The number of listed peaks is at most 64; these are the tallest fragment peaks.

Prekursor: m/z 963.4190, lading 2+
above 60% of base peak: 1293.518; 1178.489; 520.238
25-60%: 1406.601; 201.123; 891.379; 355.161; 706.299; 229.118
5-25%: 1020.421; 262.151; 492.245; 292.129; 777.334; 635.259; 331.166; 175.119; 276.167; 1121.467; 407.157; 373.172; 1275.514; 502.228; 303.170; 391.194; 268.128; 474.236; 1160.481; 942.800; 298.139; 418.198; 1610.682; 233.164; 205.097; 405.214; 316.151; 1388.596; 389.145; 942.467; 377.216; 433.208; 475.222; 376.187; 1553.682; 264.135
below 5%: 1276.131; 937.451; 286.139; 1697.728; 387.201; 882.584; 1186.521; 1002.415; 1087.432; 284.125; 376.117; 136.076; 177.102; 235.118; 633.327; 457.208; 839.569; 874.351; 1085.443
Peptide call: none found

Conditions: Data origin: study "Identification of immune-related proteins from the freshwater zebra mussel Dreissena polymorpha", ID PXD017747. Sampled organism(s): Dreissena polymorpha. Proteins were proteolysed with trypsin. The measurements were made on Q Exactive HF.